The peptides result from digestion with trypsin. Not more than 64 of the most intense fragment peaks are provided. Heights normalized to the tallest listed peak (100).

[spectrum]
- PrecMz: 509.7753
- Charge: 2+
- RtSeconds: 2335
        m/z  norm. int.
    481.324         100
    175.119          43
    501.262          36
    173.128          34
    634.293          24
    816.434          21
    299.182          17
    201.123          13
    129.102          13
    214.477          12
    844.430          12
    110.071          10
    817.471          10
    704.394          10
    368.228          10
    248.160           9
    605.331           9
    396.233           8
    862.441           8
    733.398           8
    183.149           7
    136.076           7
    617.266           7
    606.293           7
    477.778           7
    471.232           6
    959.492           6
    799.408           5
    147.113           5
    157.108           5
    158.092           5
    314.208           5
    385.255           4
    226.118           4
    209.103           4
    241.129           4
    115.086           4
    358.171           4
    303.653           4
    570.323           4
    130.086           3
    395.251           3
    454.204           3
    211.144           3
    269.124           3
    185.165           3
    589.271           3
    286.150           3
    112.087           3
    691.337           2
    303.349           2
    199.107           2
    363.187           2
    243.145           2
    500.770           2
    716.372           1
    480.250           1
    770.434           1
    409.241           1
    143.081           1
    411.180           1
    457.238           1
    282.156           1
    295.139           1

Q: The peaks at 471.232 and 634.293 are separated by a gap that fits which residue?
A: gap=163.061; residue=tyrosine (Y); residue mass=163.063

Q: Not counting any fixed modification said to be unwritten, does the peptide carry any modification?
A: No reportable modification.

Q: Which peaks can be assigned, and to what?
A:
112.087,R-17 immonium
136.076,Y immonium
157.108,y1-18
158.092,y1-17
175.119,y1
269.124,b2-17
286.150,b2
368.228,y3-17
385.255,y3
454.204,b4-17
471.232,b4
500.770,prec-18^2+
501.262,prec-17^2+
617.266,b5-17
634.293,b5
716.372,y6-17
733.398,y6
816.434,a7
844.430,b7
862.441,y7

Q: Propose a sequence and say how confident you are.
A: REQGYPIR
P(correct): 99%

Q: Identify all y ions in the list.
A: y1, y3, y6 and y7.

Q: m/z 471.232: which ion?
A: m/z: 471.232 | Ion: b4 | Description: the first 4 residues (REQG), charge 1+